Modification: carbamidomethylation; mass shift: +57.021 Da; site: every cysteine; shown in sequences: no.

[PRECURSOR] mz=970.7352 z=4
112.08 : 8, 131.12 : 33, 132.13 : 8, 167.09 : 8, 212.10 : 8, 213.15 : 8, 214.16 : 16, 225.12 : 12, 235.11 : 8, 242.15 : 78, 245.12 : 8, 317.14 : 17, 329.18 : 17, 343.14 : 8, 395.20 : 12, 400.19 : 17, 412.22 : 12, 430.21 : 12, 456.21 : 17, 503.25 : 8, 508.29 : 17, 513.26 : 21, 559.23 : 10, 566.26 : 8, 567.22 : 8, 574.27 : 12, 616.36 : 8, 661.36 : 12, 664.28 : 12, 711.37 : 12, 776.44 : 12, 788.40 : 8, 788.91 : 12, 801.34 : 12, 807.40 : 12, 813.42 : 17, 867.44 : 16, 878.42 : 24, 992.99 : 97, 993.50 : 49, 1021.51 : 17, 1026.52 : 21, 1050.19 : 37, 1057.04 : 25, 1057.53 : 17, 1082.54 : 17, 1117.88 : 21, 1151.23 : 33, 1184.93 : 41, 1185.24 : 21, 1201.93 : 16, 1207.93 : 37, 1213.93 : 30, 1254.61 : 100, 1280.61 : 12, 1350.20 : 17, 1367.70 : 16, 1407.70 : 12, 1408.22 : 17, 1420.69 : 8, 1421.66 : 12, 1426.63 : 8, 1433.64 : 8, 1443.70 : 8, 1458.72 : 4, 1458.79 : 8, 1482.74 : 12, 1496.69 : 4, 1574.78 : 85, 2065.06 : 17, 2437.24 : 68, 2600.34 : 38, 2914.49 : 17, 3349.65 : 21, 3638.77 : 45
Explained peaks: 1574.78 [y12]; 992.99 [y16^2]; 1057.04 [y17^2]; 2437.24 [y20]; 2600.34 [y21]; 867.44 [y21^3]; 1350.20 [y22^2]; 2914.49 [y24]; 1050.19 [y26^3]; 3349.65 [y28]; 3638.77 [y31]; 242.15 [b2]; 329.18 [b3]; 1280.61 [b12]; 1443.70 [b13]; 225.12 [b2-NH3]; 412.22 [b4-H2O]; 1426.63 [b13-NH3]; 214.16 [a2]; 235.11 [int SF]
Assignment: IQSTTSNSFTNVYPNLKPTPDYRPYSSQELYLR - 0.90
PTMs: none
Chemical formula: C174H263N45O56
Calculated monoisotopic mass: 3878.9115 Da
Share of listed intensity explained: 41%
Stretches of unproven order: I1-Q2, S6-N7, S8-F9, T10-N11, P14-L16, P18-D21, Y22-R33

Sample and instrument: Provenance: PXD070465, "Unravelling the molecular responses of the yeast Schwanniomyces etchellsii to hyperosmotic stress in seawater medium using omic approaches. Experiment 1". The sample: organism: Schwanniomyces etchellsii; strain: CECT 11406; material: yeast cells. The peptides result from digestion with trypsin. The measurements were made on TripleTOF 6600+.